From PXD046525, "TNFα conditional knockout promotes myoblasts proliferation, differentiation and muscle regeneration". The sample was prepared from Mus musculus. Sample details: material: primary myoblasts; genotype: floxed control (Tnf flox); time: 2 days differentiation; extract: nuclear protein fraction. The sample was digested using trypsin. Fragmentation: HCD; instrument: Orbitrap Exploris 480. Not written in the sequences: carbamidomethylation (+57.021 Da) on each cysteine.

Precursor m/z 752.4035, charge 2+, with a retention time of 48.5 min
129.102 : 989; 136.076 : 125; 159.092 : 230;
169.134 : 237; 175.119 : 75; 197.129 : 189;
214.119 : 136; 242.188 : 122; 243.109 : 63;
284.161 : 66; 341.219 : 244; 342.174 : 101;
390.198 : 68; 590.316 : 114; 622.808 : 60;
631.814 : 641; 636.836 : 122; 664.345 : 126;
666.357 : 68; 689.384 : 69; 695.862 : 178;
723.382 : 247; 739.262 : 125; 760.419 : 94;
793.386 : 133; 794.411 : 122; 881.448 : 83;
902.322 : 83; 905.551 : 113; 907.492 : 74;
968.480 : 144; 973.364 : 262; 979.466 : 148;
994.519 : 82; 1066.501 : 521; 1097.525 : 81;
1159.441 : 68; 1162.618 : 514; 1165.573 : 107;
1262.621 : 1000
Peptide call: IKPVSWETGISMR
Confidence: confident
Other possibilities: n/a
Calculated monoisotopic mass: 1502.7915 Da
Explained intensity: 48%
Cleavages seen: 8 of 12
Protein match: Neuropilin-1 (Nrp1, P97333)
Observed mass: 1502.792 Da
Annotated peaks:
129.102 : 989 ?; 136.076 : 125 ?; 159.092 : 230 W immonium;
169.134 : 237 int(PV-CO); 175.119 : 75 y1; 197.129 : 189 int(PV);
214.119 : 136 ?; 242.188 : 122 b2; 243.109 : 63 ?;
284.161 : 66 int(PVS); 341.219 : 244 ?; 342.174 : 101 ?;
390.198 : 68 ?; 590.316 : 114 ?; 622.808 : 60 y11-H2O(2+);
631.814 : 641 y11(2+); 636.836 : 122 ?; 664.345 : 126 y6;
666.357 : 68 ?; 689.384 : 69 ?; 695.862 : 178 y12(2+);
723.382 : 247 ?; 739.262 : 125 ?; 760.419 : 94 ?;
793.386 : 133 y7; 794.411 : 122 ?; 881.448 : 83 ?;
902.322 : 83 ?; 905.551 : 113 ?; 907.492 : 74 ?;
968.480 : 144 ?; 973.364 : 262 ?; 979.466 : 148 y8;
994.519 : 82 ?; 1066.501 : 521 y9; 1097.525 : 81 ?;
1159.441 : 68 ?; 1162.618 : 514 ?; 1165.573 : 107 y10;
1262.621 : 1000 y11